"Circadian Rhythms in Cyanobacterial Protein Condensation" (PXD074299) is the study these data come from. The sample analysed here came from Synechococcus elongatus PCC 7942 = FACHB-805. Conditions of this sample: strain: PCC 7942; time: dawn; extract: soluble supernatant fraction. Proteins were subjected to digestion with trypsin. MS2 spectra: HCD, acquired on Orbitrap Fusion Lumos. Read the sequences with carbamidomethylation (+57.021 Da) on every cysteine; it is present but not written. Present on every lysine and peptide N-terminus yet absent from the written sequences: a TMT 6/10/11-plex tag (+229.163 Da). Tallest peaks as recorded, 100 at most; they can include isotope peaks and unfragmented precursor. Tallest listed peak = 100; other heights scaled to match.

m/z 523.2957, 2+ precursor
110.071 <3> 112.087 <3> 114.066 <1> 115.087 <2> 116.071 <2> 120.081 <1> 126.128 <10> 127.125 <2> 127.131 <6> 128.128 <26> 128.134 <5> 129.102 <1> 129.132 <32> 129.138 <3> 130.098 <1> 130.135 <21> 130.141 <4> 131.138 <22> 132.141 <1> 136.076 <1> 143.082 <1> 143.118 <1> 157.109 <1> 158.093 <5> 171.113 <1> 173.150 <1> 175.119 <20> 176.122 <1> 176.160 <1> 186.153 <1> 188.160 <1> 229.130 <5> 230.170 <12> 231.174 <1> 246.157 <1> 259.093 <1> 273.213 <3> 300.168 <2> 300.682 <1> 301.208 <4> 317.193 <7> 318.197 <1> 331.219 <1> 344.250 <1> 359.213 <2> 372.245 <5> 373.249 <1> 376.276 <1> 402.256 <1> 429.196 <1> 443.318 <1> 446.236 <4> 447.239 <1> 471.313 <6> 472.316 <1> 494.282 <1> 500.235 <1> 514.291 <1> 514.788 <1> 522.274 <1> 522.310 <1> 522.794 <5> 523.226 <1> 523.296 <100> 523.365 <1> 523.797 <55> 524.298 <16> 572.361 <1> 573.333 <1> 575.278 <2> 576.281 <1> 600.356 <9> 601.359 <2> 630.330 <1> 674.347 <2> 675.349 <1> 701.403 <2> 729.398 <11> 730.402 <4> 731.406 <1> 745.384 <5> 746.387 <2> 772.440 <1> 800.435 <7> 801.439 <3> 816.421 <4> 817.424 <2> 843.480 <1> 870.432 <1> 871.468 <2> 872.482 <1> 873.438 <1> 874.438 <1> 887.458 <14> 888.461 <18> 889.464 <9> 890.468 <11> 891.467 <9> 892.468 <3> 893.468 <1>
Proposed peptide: AAVEEAAR (0.99)
Chemical formula: C41[13C]4H77N12[15N]O15
Precursor error: +0.2 ppm
Explained intensity: 81%
Cleavages seen: 7 of 7
Order taken from the database: none
Peak labels: immonium R-NH3 at 112.09; AA-CO internal at 115.09; tag reporter at 126.13; tag reporter at 127.13; tag reporter at 127.13; tag reporter at 128.13; tag reporter at 128.13; tag reporter at 129.13; tag reporter at 129.14; tag reporter at 130.14; tag reporter at 130.14; tag reporter at 131.14; tag reporter isotope at 132.14; AA internal at 143.08; AV-CO internal at 143.12; y1-H2O at 157.11; y1-NH3 at 158.09; AV internal at 171.11; y1 at 175.12; y1 isotope at 176.12; y2-NH3 at 229.13; tag ion at 230.17; tag ion isotope at 231.17; y2 at 246.16; EE internal at 259.09; a1 at 273.21; y3-NH3 at 300.17; b1 at 301.21; y3 at 317.19; y3 isotope at 318.20; a2 at 344.25; b2 at 372.25; b2 isotope at 373.25; AVEE internal at 429.20; a3 at 443.32; y4 at 446.24; y4 isotope at 447.24; b3 at 471.31; b3 isotope at 472.32; prec-H2O 2+ at 514.29; prec-H2O 2+ isotope at 514.79; prec 2+ at 523.30; prec 2+ isotope at 523.80; prec 2+ 2nd isotope at 524.30; a4 at 572.36; y5 at 575.28; y5 isotope at 576.28; b4 at 600.36; b4 isotope at 601.36; y6 at 674.35; y6 isotope at 675.35; a5 at 701.40; b5 at 729.40; b5 isotope at 730.40; b5 2nd isotope at 731.41; y7 at 745.38; y7 isotope at 746.39; a6 at 772.44; b6 at 800.44; b6 isotope at 801.44; a7 at 843.48; b7 at 871.47; b7 isotope at 872.48